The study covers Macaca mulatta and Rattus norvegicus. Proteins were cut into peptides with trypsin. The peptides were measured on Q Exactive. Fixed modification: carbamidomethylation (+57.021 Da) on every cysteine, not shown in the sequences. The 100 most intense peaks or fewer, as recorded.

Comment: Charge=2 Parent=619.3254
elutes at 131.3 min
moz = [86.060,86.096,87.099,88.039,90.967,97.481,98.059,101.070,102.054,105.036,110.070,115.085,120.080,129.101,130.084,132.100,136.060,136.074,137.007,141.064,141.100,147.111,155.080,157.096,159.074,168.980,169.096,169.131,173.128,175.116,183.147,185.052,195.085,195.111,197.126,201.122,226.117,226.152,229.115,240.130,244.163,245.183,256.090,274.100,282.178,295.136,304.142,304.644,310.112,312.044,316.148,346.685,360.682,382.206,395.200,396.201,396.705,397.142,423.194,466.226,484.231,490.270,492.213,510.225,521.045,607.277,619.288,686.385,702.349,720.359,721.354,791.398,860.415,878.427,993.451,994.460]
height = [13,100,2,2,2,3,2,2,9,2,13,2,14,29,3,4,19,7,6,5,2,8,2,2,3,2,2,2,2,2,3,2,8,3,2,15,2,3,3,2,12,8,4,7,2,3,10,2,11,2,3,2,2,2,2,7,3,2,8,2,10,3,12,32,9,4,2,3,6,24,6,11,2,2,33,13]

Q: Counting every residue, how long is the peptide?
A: Residues: 12.

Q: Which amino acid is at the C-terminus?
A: Leucine or isoleucine (L/I)

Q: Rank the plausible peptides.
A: GHDLSPLASDIL
How sure: 0.99

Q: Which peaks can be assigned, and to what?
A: L/I immonium (86.096) | L/I immonium 13C (87.099) | D immonium (88.039) | H immonium (110.070) | y1 (132.100) | int AS-H2O (141.064) | int AS (159.074) | int LS-CO (173.128) | b2 (195.085) | int LS (201.122) | int DL (229.115) | y2 (245.183) | int ASD-H2O (256.090) | int ASD (274.100) | int PLA (282.178) | b6-H2O²⁺ (295.136) | b6²⁺ (304.142) | b6²⁺ 13C (304.644) | b3 (310.112) | int DLS (316.148) | b7²⁺ (360.682) | a4 (395.200) | b8²⁺ (396.201) | b8²⁺ 13C (396.705) | b4 (423.194) | int PLASD (484.231) | b5-H2O (492.213) | b5 (510.225) | b6 (607.277) | b7-H2O (702.349) | b7 (720.359) | b8 (791.398) | b9-H2O (860.415) | b9 (878.427) | b10 (993.451) | b10 13C (994.460)

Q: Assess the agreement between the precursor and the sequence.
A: m/z calculated: 619.3248. Resulting error: +1.0 ppm.

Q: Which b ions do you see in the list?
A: b2, b3, b4, b5, b6, b7, b8, b9 and b10.

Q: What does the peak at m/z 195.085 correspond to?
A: The peak at m/z 195.085 belongs to b2, i.e. the first 2 residues (GH), charge 1+.

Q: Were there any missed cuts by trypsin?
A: No.